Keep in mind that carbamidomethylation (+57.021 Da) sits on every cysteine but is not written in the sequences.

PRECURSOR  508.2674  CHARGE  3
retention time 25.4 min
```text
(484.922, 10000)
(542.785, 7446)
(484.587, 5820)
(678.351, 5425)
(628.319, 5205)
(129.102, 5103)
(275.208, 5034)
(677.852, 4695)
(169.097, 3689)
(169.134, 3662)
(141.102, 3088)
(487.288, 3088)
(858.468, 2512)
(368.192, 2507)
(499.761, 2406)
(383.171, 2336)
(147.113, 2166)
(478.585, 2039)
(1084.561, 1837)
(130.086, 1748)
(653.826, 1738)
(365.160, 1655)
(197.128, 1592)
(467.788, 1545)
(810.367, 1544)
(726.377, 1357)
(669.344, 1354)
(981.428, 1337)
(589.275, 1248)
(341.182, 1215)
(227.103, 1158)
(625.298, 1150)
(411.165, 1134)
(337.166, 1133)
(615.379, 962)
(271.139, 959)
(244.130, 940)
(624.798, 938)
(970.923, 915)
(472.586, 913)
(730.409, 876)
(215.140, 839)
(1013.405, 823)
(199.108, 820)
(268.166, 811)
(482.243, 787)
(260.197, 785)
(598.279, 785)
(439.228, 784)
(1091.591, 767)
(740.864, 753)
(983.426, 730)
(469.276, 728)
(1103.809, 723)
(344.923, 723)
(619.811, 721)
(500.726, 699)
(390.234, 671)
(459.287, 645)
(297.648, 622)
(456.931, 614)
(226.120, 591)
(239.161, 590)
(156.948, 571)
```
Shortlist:
- APVGNPEGADKPN(deam)KK 0.99
PTMs: deamidation on N13
Calculated mass: 1521.7787 Da
Bond coverage: 11 of 14
Order taken from the database: G4-N5, P6-E7, G8-A9
Annotation: 484.922 (y14+++ isotope), 542.785 (y10++), 484.587 (y14+++), 678.351 (y13++ isotope), 628.319 (y12++), 129.102 (y1-H2O+), 275.208 (y2+), 677.852 (y13++), 169.097 (b2+), 169.134 (int(PV-CO)), 141.102 (a2+), 487.288 (y4+), 858.468 (y8+), 368.192 (int(PVGN)), 147.113 (y1+), 1084.561 (y10+), 130.086 (y1-NH3+), 197.128 (int(PV)), 726.377 (y14++), 669.344 (y13-NH3++), 341.182 (int(DKP)), 227.103 (int(PE)), 625.298 (b13++ isotope), 615.379 (y5+), 271.139 (int(VGN)), 244.130 (int(DK)), 624.798 (b13++), 730.409 (y6+), 199.108 (int(PE-CO)), 268.166 (b3+), 598.279 (int(PEGADK)), 439.228 (b5+), 469.276 (y4-H2O+), 390.234 (y3+)

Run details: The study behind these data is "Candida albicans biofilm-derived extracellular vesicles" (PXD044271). The sample under study is from Candida albicans. Biofilm EVs (20 µg protein) lysed in SDS with sonication, TCA precipitated, SP3 bead cleanup, DTT/IAA, Trypsin/Lys-C digestion; nanoLC (PepMap C18) coupled to Q Exactive, data-dependent MS/MS, Mascot search against Swiss-Prot Fungi. Recorded for this sample: strain: SC5314; material: biofilm-derived extracellular vesicles; medium: RPMI 1640 with HEPES; time: 48 h biofilm growth. The proteins underwent trypsin digestion. The mass spectrometer was Q Exactive HF.